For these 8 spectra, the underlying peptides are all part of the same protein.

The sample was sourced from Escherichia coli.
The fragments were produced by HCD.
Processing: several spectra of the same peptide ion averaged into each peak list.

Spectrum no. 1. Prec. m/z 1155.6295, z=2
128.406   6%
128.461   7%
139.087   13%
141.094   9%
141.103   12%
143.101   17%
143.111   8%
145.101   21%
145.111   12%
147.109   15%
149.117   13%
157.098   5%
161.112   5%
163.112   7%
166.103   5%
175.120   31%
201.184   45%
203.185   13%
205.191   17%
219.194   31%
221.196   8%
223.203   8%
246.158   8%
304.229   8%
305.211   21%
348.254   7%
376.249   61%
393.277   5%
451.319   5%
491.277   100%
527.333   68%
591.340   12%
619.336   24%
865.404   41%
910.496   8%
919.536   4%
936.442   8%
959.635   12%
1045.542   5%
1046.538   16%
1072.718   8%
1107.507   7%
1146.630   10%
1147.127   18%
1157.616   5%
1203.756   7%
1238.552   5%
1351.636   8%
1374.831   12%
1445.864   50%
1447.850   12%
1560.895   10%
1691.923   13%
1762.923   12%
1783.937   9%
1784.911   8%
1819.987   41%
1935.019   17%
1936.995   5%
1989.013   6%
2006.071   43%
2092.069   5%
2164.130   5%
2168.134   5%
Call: (itraq8)-ADGAMDAGNMLK(itraq8)PALAR (prob. 0.99)
Matched peaks: y1 at 175.120, y2 at 246.158, tag ion at 305.211, a1 at 348.254, b1 at 376.249, b2 at 491.277, y5 at 527.333, a4 at 591.340, b4 at 619.336, b6 at 865.404, y15^2+ at 910.496, b7 at 936.442, y6 at 959.635, y7 at 1072.718, b9 at 1107.507, prec-18^2+ at 1146.630, prec-17^2+ at 1147.127, y8 at 1203.756, b10 at 1238.552, b11 at 1351.636, y10 at 1374.831, y11 at 1445.864, y12 at 1560.895, y13 at 1691.923, b12 at 1783.937, y15 at 1819.987, y16 at 1935.019

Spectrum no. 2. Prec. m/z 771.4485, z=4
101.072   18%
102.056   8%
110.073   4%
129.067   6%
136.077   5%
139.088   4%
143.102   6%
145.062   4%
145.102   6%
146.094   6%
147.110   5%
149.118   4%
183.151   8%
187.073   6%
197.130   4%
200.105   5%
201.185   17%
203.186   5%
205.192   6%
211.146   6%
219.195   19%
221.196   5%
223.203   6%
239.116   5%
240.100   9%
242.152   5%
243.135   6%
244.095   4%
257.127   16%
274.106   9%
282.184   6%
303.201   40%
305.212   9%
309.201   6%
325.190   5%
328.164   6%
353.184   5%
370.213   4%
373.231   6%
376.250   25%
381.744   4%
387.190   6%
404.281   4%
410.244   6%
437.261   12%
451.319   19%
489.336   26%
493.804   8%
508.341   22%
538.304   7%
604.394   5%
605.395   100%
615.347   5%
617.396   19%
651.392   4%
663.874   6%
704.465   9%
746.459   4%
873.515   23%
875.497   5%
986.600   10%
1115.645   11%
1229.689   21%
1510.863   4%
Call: (itraq8)-AIQQQIENPLAQQILSGELVPGK(itraq8) (prob. 0.99)
Matched peaks: Imm-Q at 101.072, Imm-E at 102.056, internal SG at 145.062, internal PL-28 at 183.151, internal GE at 187.073, internal VP at 197.130, internal AQ at 200.105, internal PL at 211.146, internal IQ at 242.152, internal IE at 243.135, internal EN at 244.095, internal QQ at 257.127, internal SGE at 274.106, internal PLA at 282.184, y3^2+ at 303.201, tag ion at 305.212, internal NPL at 325.190, internal AQQ at 328.164, internal IQQ at 370.213, b1 at 376.250, internal LSGE at 387.190, internal PLAQ at 410.244, y1 at 451.319, b2 at 489.336, y2 at 508.341, internal PLAQQ at 538.304, y3 at 605.395, b3 at 617.396, internal PLAQQI at 651.392, y4 at 704.465, b5 at 873.515, b6 at 986.600, b7 at 1115.645, b8 at 1229.689, b11 at 1510.863

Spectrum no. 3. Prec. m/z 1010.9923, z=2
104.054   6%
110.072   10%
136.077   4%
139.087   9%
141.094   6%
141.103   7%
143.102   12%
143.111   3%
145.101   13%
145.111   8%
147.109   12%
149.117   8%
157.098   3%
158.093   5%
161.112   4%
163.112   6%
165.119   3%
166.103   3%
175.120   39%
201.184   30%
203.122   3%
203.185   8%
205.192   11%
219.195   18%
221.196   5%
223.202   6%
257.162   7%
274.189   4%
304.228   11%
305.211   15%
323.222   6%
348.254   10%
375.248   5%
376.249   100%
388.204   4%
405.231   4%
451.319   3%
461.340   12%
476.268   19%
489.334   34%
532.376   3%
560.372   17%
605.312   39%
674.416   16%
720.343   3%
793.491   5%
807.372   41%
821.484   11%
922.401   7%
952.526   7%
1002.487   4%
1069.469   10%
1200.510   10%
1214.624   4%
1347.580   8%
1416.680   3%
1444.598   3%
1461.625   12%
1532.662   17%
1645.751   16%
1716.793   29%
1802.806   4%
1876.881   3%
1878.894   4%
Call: (itraq8)-ALANFMFDSDEAMVR (prob. 0.99)
Matched peaks: Imm-M at 104.054, y1-17 at 158.093, y1 at 175.120, y2-17 at 257.162, y2 at 274.189, tag ion at 305.211, a1 at 348.254, b1 at 376.249, y3-17 at 388.204, y3 at 405.231, a2 at 461.340, y4 at 476.268, b2 at 489.334, a3 at 532.376, b3 at 560.372, y5 at 605.312, b4 at 674.416, y6 at 720.343, a5 at 793.491, y7 at 807.372, b5 at 821.484, y8 at 922.401, b6 at 952.526, prec-17^2+ at 1002.487, y9 at 1069.469, y10 at 1200.510, b8 at 1214.624, y11 at 1347.580, b10 at 1416.680, y12-17 at 1444.598, y12 at 1461.625, y13 at 1532.662, y14 at 1645.751

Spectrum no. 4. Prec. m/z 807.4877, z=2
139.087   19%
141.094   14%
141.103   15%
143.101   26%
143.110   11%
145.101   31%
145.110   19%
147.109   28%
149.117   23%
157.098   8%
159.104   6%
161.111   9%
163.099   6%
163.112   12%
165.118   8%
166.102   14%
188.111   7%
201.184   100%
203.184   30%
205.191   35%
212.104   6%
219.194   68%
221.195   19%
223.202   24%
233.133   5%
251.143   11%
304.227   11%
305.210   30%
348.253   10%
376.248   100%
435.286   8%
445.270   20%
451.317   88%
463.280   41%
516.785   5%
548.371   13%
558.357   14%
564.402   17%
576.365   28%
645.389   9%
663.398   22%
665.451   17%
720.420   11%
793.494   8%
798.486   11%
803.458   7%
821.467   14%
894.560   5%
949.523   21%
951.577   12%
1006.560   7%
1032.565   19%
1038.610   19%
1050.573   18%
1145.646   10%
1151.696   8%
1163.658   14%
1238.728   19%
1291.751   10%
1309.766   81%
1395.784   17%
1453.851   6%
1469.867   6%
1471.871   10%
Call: (itraq8)-ASLSGTQTIK(itraq8) (prob. 0.99)
Matched peaks: tag ion at 305.210, a1 at 348.253, b1 at 376.248, a2 at 435.286, b2-18 at 445.270, y1 at 451.317, b2 at 463.280, a3 at 548.371, b3-18 at 558.357, y2 at 564.402, b3 at 576.365, b4-18 at 645.389, b4 at 663.398, y3 at 665.451, b5 at 720.420, prec-18^2+ at 798.486, b6-18 at 803.458, b6 at 821.467, y5 at 894.560, b7 at 949.523, y6 at 951.577, b8-18 at 1032.565, y7 at 1038.610, b8 at 1050.573, b9-18 at 1145.646, y8 at 1151.696, b9 at 1163.658, y9 at 1238.728

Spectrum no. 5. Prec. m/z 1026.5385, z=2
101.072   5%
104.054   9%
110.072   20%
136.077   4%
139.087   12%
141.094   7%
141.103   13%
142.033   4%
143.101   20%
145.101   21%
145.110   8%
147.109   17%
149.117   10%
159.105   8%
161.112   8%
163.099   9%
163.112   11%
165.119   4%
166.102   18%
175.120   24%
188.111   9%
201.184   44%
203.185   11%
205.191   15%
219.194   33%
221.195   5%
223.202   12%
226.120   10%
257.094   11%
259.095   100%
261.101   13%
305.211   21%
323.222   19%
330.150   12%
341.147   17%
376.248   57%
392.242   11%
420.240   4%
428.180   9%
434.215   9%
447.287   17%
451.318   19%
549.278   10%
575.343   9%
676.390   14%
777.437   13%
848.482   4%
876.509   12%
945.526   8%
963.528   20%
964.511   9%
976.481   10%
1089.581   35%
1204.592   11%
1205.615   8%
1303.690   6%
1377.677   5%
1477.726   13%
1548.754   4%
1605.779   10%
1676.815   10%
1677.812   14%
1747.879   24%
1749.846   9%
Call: (itraq8)-AAGATTAN(deam)ITQAIEQMR (prob. 0.99)
Matched peaks: Imm-Q at 101.072, Imm-M at 104.054, y1 at 175.120, tag ion at 305.211, b1 at 376.248, y3 at 434.215, b2 at 447.287, b4 at 575.343, b5 at 676.390, b6 at 777.437, b7 at 848.482, y8 at 976.481, y9 at 1089.581, y10 at 1204.592, y10 isotope at 1205.615, y13 at 1477.726, y14 at 1548.754, y15 at 1605.779, y16 at 1676.815, y16 isotope at 1677.812

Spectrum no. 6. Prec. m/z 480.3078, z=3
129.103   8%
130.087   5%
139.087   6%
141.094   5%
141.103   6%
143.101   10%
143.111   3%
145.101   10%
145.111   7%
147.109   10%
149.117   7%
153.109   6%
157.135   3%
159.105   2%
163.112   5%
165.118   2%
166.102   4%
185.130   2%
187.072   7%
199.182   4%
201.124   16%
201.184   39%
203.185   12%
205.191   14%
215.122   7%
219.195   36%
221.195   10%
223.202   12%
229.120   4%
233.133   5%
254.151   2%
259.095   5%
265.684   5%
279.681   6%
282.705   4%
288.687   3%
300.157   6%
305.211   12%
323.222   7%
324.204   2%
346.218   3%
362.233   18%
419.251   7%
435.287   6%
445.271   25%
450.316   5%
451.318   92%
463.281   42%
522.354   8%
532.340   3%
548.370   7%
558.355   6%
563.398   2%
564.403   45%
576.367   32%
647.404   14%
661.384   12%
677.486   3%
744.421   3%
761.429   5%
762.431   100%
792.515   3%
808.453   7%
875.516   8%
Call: (itraq8)-GTLADILK(itraq8) (prob. 0.99)
Matched peaks: internal LA-28 at 157.135, internal LA at 185.130, internal AD at 187.072, internal DI-28 at 201.124, internal DI at 229.120, y2^2+ at 282.705, internal LAD at 300.157, tag ion at 305.211, b1 at 362.233, a2 at 435.287, b2-18 at 445.271, y1 at 451.318, b2 at 463.281, a3 at 548.370, b3-18 at 558.355, y2 at 564.403, b3 at 576.367, b4 at 647.404, y3 at 677.486, b5-18 at 744.421, b5 at 762.431, y4 at 792.515, b6 at 875.516

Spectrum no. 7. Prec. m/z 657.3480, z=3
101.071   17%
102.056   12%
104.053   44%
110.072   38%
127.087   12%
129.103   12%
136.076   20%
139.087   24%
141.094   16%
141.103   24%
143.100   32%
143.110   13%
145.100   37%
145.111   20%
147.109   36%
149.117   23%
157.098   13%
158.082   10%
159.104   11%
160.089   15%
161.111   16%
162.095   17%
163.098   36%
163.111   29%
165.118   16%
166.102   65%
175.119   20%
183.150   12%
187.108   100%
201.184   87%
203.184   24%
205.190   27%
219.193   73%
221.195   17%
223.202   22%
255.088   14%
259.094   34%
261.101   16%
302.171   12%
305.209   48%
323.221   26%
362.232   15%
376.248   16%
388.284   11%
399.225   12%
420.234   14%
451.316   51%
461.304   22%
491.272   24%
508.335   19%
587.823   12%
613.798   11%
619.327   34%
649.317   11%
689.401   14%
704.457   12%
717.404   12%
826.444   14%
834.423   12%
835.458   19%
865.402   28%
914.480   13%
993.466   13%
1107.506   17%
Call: (itraq8)-ADGAMDAGNMLK(itraq8)PA (prob. 0.99)
Matched peaks: Imm-M at 104.053, y2 at 187.108, tag ion at 305.209, b1 at 376.248, b2 at 491.272, b4 at 619.327, b6 at 865.402, b8 at 993.466, b9 at 1107.506

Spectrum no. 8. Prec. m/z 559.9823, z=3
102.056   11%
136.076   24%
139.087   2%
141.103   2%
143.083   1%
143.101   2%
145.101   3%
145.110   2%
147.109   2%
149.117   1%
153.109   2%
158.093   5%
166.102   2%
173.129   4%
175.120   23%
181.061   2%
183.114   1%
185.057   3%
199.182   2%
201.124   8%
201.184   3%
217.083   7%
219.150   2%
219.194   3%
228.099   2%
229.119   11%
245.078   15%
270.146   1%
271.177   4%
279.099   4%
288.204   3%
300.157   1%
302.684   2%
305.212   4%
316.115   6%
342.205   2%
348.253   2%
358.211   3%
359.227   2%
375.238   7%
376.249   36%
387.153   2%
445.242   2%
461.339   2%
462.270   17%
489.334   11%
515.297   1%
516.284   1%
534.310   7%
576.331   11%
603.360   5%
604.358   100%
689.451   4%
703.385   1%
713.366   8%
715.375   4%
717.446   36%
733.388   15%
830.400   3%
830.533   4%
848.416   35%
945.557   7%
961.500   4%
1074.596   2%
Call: (itraq8)-AIDLIDEAASSIR (prob. 0.99)
Matched peaks: Imm-E at 102.056, internal AA at 143.083, y1-17 at 158.093, internal SI-28 at 173.129, y1 at 175.120, internal SI-18 at 183.114, internal SI at 201.124, internal DE-28 at 217.083, internal ID at 229.119, internal DE at 245.078, y2-17 at 271.177, y2 at 288.204, tag ion at 305.212, internal DEA at 316.115, internal IDL at 342.205, a1 at 348.253, y3-17 at 358.211, y3 at 375.238, b1 at 376.249, internal DEAA at 387.153, y4-17 at 445.242, a2 at 461.339, y4 at 462.270, b2 at 489.334, y5-18 at 515.297, y5-17 at 516.284, b3 at 604.358, a4 at 689.451, y7-18 at 715.375, b4 at 717.446, y7 at 733.388, y8-18 at 830.400, b5 at 830.533, y8 at 848.416, b6 at 945.557, y9 at 961.500, b7 at 1074.596

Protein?
Chaperone protein ClpB (clpB, P63284).

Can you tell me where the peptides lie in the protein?
GTLADILK (120-127), AAGATTANITQAIEQMR (128-144), ADGAMDAGNMLKPA (289-302), ADGAMDAGNMLKPALAR (289-305), AIDLIDEAASSIR (390-402), ASLSGTQTIK (467-476), ALANFMFDSDEAMVR (617-631), AIQQQIENPLAQQILSGELVPGK (820-842).

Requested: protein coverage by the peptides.
12%, that is 103 of 857 residues.